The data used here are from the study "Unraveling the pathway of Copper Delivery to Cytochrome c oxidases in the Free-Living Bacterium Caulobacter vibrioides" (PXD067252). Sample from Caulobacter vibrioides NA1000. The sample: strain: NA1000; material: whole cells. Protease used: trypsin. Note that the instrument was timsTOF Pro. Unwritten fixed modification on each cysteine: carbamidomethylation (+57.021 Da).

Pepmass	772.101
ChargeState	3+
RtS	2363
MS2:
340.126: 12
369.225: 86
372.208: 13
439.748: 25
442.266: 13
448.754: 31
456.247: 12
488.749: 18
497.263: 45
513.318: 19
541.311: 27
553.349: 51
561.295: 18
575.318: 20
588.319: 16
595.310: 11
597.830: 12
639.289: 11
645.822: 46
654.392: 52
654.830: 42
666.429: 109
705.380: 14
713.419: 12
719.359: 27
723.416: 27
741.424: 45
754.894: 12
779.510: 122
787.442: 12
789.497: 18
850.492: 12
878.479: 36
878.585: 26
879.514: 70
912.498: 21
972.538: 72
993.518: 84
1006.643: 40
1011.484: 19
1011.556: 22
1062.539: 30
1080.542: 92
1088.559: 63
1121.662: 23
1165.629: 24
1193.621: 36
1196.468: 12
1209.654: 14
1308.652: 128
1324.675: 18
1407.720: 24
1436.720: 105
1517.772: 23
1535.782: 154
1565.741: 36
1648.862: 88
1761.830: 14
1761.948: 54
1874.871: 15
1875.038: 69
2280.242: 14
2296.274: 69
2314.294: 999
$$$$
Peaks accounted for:
* 340.126 = internal-SHN(deam)
* 369.225 = y3
* 439.748 = b8^2+
* 456.247 = internal-IDQV
* 488.749 = b9-NH3^2+
* 497.263 = b9^2+
* 513.318 = a5
* 541.311 = b5
* 553.349 = y5
* 588.319 = b11-H2O^2+
* 645.822 = b12-H2O^2+
* 654.392 = b6
* 654.830 = b12^2+
* 666.429 = y6
* 723.416 = b7-H2O
* 741.424 = b7
* 779.510 = y7
* 787.442 = y14^2+
* 850.492 = a8
* 878.479 = b8
* 878.585 = y8
* 972.538 = y18^2+
* 993.518 = b9
* 1006.643 = y9
* 1062.539 = b10-H2O
* 1080.542 = b10
* 1121.662 = y10
* 1165.629 = a11
* 1193.621 = b11
* 1308.652 = b12
* 1436.720 = b13
* 1517.772 = b14-H2O
* 1535.782 = b14
* 1648.862 = b15
* 1761.948 = b16
* 1875.038 = b17
* 2314.294 = precursor
Suggested sequence: RVDAVISHN(deam)SIDQVILIAPPR
Probability correct: 0.99
Formula: C102H172N30O31
Matched intensity: 82%
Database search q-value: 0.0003
Taxon: Caulobacter vibrioides
Precursor neutral mass: 2313.281 Da
Stretches of unproven order: R1-D3, A4-V5, P19-R21